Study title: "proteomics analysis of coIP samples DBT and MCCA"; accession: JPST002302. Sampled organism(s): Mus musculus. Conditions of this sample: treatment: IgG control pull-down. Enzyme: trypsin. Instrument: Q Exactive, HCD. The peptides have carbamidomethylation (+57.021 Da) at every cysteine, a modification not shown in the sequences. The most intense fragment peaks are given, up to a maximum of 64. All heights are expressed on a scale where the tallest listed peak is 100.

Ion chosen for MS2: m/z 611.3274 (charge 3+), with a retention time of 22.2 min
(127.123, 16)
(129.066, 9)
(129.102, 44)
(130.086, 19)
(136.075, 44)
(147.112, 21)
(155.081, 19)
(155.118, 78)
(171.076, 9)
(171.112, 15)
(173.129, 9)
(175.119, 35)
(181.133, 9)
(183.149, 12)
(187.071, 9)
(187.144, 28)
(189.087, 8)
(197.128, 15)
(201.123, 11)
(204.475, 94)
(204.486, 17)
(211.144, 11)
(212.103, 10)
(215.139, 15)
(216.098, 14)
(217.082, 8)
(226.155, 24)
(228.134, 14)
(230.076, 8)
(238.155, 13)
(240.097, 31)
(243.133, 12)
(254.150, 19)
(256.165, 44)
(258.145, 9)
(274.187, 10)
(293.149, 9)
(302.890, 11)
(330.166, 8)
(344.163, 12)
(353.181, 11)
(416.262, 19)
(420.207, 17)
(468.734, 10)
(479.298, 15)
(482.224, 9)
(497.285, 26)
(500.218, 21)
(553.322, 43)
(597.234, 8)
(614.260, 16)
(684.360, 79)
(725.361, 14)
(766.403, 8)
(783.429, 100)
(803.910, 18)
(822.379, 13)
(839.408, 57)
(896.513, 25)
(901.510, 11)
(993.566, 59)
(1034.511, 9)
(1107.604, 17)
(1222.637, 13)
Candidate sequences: {"(+26)-KAPGVMDNPLVMHQLR": "80%"}
Neutral mass: 1830.960 Da
Explained peaks: 783.429 -> y6, 684.360 -> y5, 155.118 -> b1, 993.566 -> y8, 839.408 -> b8, 553.322 -> y4, 175.119 -> y1, 497.285 -> y8++, 896.513 -> y7, 226.155 -> b2, 500.218 -> int PGVMD, 254.150 -> int PGV, 155.081 -> int PG, 416.262 -> y3, 803.910 -> y14++, 420.207 -> b8++, 1107.604 -> y9, 127.123 -> a1, 614.260 -> int PGVMDN, 479.298 -> b5, 725.361 -> b7, 1222.637 -> y10, 822.379 -> b8-NH3, 183.149 -> int PL-CO, 211.144 -> int PL, 468.734 -> b9++, 212.103 -> int NP, 230.076 -> int DN, 766.403 -> y6-NH3